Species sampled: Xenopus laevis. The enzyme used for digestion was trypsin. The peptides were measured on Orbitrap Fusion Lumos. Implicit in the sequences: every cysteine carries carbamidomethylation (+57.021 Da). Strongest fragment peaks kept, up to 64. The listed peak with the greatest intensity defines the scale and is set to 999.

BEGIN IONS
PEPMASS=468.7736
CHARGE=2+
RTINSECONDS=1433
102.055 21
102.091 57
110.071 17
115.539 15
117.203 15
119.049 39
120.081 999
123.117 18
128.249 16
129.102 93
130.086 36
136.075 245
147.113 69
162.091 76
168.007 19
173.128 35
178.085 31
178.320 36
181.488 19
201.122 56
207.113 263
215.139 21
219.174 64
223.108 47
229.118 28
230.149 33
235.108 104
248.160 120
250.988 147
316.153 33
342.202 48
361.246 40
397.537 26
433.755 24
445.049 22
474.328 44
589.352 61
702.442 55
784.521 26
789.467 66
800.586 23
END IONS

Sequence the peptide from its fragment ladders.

Taking the precursor at m/z 468.7736 with its charge of 2+, we get a neutral mass of 935.533 Da.

The y ladder begins at 19.018 (water plus a proton) and is read from the C-terminus:
y1 147.113: +128.095 = K
y2 248.160: +101.047 = T
y3 361.246: +113.086 = L/I
y4 474.328: +113.082 = L/I
y5 589.352: +115.024 = D
y6 702.442: +113.090 = L/I
y7 789.467: +87.025 = S
The last y ion falls 147.07 short of MH+, which corresponds to F

The match is the peptide FSIDLLTK. Its calculated mass is 935.533 Da. The mass differences alone cannot distinguish L from I.

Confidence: 0.99
Identified fragments: 120.08 -> immonium F; 129.10 -> y1-H2O+; 130.09 -> y1-NH3+; 147.11 -> y1+; 173.13 -> int(SI-CO); 201.12 -> int(SI); 207.11 -> a2+; 215.14 -> int(LT); 229.12 -> int(ID); 230.15 -> y2-H2O+; 235.11 -> b2+; 248.16 -> y2+; 316.15 -> int(SID); 342.20 -> int(IDL); 361.25 -> y3+; 474.33 -> y4+; 589.35 -> y5+; 702.44 -> y6+; 789.47 -> y7+